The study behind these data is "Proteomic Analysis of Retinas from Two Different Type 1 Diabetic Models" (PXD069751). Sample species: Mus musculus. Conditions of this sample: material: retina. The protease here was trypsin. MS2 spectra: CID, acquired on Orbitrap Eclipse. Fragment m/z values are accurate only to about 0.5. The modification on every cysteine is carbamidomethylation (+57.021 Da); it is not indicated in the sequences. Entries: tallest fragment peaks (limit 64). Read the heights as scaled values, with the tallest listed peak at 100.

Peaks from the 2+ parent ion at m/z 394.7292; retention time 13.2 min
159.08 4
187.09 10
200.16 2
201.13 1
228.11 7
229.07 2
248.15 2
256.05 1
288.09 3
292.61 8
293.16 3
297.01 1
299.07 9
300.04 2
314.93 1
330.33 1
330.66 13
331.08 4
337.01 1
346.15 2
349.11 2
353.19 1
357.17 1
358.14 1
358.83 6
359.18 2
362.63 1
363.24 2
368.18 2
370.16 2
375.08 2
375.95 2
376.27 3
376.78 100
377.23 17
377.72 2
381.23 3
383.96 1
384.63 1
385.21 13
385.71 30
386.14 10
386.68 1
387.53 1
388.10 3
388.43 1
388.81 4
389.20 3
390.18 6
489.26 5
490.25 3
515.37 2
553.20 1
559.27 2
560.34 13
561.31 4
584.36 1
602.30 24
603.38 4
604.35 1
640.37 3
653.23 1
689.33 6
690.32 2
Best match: VSSGTPIK [more likely than not] / QVATIEK [less likely]
More than one sequence is compatible with the scan.
Measured neutral mass: 787.444 Da
What each peak is for the leading candidate: 159.08 [a2] | 187.09 [b2] | 331.08 [b4] | 385.71 [precursor-H2O 2+] | 515.37 [y5] | 602.30 [y6] | 603.38 [y6 M+1] | 689.33 [y7] | 690.32 [y7 M+1]